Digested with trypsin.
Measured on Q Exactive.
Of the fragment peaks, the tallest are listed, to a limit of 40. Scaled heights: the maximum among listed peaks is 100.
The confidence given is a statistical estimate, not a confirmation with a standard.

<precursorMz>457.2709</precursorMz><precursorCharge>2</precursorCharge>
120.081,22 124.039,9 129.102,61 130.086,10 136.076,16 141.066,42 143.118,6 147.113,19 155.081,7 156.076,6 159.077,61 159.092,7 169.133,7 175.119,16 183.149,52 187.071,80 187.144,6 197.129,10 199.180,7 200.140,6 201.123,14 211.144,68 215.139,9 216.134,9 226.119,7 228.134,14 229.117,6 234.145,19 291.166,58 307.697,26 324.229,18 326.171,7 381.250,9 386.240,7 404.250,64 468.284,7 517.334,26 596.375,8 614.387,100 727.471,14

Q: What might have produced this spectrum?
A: GELPLIGSK
Posterior probability: 99%
Other candidates: none found

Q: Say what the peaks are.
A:
y1+ +K	147.11
y2+ +S	234.15
y3+ +G	291.17
y4+ +I	404.25
y5+ +L	517.33
y6+ +P	614.39
y6++	307.70
y7+ +L	727.47
b2+ +GE	187.07
y1-H2O+	129.10
y1-NH3+	130.09
y2-H2O+	216.13
y4-H2O+	386.24
y6-H2O+	596.38
a2+	159.08
LP-CO internal	183.15
LP internal	211.14
LPL internal	324.23
PLIG internal	381.25
PLIGS internal	468.28

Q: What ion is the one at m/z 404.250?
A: You are looking at y4+ at m/z 404.250, which corresponds to the last 4 residues (IGSK), charge 1+.

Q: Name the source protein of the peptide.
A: aspartate--tRNA ligase (AA0117_g1873, A0A177E1V3, Alternaria alternata), residues 58 to 66.

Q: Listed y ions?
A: y1, y2, y3, y4, y5, y6 and y7.